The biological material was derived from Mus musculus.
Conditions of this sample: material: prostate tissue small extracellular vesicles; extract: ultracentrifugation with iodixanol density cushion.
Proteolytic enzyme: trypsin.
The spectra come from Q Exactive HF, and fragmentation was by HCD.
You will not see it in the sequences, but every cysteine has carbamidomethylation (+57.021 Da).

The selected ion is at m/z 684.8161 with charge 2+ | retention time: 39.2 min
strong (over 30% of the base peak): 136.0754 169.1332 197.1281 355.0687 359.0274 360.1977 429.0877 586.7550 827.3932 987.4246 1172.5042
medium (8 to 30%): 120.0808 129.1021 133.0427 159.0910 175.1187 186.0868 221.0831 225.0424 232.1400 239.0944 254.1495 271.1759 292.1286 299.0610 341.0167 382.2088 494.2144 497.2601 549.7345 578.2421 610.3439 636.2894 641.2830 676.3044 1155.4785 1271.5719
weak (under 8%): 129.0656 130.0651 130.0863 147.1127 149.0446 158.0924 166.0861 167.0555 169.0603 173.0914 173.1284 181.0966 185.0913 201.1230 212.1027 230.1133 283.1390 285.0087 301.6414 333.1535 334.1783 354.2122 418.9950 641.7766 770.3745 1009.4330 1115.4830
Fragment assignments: 175.12: y1 | 232.14: y2 | 360.20: y3 | 497.26: y4 | 610.34: y5 | 770.37: y6 | 827.39: y7 | 987.42: y8 | 494.21: y8^2+ | 1115.48: y9 | 1172.50: y10 | 586.76: y10^2+ | 1271.57: y11 | 636.29: y11^2+ | 197.13: b2 | 254.15: b3 | 382.21: b4 | 1009.43: b9 | 158.09: y1-NH3 | 549.73: y9-NH3^2+ | 1155.48: y10-NH3 | 578.24: y10-NH3^2+ | 169.13: a2 | 354.21: a4 | 676.30: prec-NH3^2+ | 186.09: int. GQ | 133.04: C(cam) immonium
Interpretation: PVGQCGCLHQGR
Certainty: 0.99
Modifications: only the fixed ones
Molecular formula: C54H89N21O17S2
Theoretical neutral mass: 1367.6187 Da
Cleavages seen: 11 of 11
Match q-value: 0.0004
Protein match: Mucin-2 (Fcgbpl1, E9PVG8)
Measured neutral mass: 1367.618 Da
Cleavage: one end was not made by the enzyme